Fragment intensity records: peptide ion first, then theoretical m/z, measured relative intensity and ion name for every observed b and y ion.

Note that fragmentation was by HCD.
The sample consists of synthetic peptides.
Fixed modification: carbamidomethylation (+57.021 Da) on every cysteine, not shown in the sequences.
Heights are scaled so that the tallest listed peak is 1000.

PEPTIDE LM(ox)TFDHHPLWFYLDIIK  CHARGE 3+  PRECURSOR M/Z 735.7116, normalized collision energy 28
147.113 | 288 <y1>
260.197 | 225 <y2>
261.127 | 337 <b2>
362.174 | 88 <b3>
373.281 | 188 <y3>
449.697 | 150 <b7^2+>
488.308 | 62 <y4>
498.224 | 88 <b8^2+>
554.766 | 325 <b9^2+>
601.392 | 88 <y5>
624.270 | 38 <b5>
647.805 | 150 <b10^2+>
654.374 | 350 <y10^2+>
721.340 | 200 <b11^2+>
722.903 | 112 <y11^2+>
761.329 | 88 <b6>
764.455 | 275 <y6>
791.432 | 275 <y12^2+>
802.871 | 100 <b12^2+>
848.946 | 88 <y13^2+>
859.413 | 38 <b13^2+>
898.388 | 363 <b7>
911.524 | 363 <y7>
916.927 | 625 <b14^2+>
922.480 | 200 <y14^2+>
973.004 | 1000 <y15^2+>
1030.011 | 25 <b16^2+>
1046.522 | 213 <y16^2+>
1097.603 | 475 <y8>
1210.687 | 75 <y9>
1307.740 | 387 <y10>

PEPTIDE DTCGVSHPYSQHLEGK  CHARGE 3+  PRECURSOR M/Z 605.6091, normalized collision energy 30
147.113 | 70 <y1>
204.134 | 160 <y2>
217.082 | 260 <b2>
333.177 | 120 <y3>
377.113 | 20 <b3>
434.134 | 20 <b4>
446.261 | 70 <y4>
529.767 | 290 <y9^2+>
583.320 | 70 <y5>
598.296 | 90 <y10^2+>
641.812 | 240 <y11^2+>
691.347 | 70 <y12^2+>
719.857 | 930 <y13^2+>
798.410 | 80 <y7>
799.873 | 1000 <y14^2+>
961.474 | 30 <y8>
1058.526 | 510 <y9>

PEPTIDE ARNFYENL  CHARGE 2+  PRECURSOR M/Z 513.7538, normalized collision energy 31
132.102 | 284 <y1>
228.146 | 57 <b2>
246.145 | 205 <y2>
326.664 | 23 <b5^2+>
342.188 | 114 <b3>
391.185 | 23 <b6^2+>
489.257 | 670 <b4>
652.320 | 750 <b5>
781.363 | 1000 <b6>
895.406 | 523 <b7>

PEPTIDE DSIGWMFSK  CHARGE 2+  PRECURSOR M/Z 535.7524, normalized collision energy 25
147.113 | 30 <y1>
203.066 | 150 <b2>
234.145 | 60 <y2>
316.150 | 40 <b3>
373.172 | 60 <b4>
381.213 | 70 <y3>
434.723 | 190 <y7^2+>
512.254 | 130 <y4>
559.251 | 20 <b5>
698.333 | 160 <y5>
755.354 | 1000 <y6>
868.439 | 200 <y7>

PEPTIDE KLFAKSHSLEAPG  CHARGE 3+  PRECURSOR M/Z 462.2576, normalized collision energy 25
173.092 | 570 <y2>
242.186 | 20 <b2>
244.129 | 30 <y3>
506.801 | 20 <b9^2+>
571.322 | 130 <b10^2+>
606.840 | 1000 <b11^2+>

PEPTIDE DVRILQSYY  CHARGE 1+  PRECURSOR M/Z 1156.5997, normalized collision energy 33
182.081 | 20 <y1>
215.103 | 100 <b2>
345.145 | 30 <y2>
371.204 | 200 <b3>
484.288 | 50 <b4>
560.235 | 40 <y4>
597.372 | 40 <b5>
725.430 | 30 <b6>
812.462 | 70 <b7>
942.504 | 50 <y7>
975.526 | 80 <b8>
1041.573 | 1000 <y8>

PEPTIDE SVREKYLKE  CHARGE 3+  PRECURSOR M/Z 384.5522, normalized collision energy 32
148.060 | 690 <y1>
187.108 | 190 <b2>
276.155 | 940 <y2>
343.209 | 440 <b3>
382.208 | 380 <b6^2+>
389.239 | 290 <y3>
438.751 | 150 <b7^2+>
472.251 | 290 <b4>
483.274 | 220 <y7^2+>
502.798 | 140 <b8^2+>
532.809 | 140 <y8^2+>
552.303 | 170 <y4>
600.346 | 1000 <b5>
763.410 | 340 <b6>
876.494 | 180 <b7>

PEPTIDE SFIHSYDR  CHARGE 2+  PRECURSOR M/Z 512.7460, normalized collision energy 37
175.119 | 580 <y1>
235.108 | 390 <b2>
290.146 | 50 <y2>
339.154 | 650 <y5^2+>
395.696 | 40 <y6^2+>
453.209 | 170 <y3>
485.251 | 20 <b4>
540.241 | 1000 <y4>
677.300 | 890 <y5>
790.384 | 300 <y6>

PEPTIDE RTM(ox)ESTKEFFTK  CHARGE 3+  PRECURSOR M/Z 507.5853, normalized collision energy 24
147.113 | 900 <y1>
248.160 | 580 <y2>
400.221 | 300 <y6^2+>
405.191 | 150 <b3>
450.745 | 130 <y7^2+>
490.229 | 860 <b8^2+>
494.261 | 1000 <y8^2+>
534.234 | 690 <b4>
542.297 | 500 <y4>
563.763 | 560 <b9^2+>
621.266 | 320 <b5>
637.298 | 670 <b10^2+>
671.340 | 760 <y5>
687.822 | 1000 <b11^2+>
722.314 | 800 <b6>
799.435 | 330 <y6>
900.483 | 350 <y7>

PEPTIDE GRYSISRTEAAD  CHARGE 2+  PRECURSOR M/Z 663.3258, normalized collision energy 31
525.770 | 667 <b9^2+>
596.807 | 1000 <b11^2+>
949.458 | 333 <y9>
1112.522 | 667 <y10>

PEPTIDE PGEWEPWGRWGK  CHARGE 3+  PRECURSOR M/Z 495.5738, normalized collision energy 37
147.113 | 50 <y1>
155.081 | 260 <b2>
204.134 | 70 <y2>
284.124 | 460 <b3>
390.214 | 70 <y3>
395.211 | 30 <y6^2+>
443.738 | 310 <y7^2+>
470.203 | 180 <b4>
546.315 | 40 <y4>
599.246 | 210 <b5>
603.336 | 740 <y5>
694.331 | 30 <y11^2+>
696.299 | 50 <b6>
789.415 | 550 <y6>
886.468 | 1000 <y7>
1015.511 | 100 <y8>
1201.590 | 30 <y9>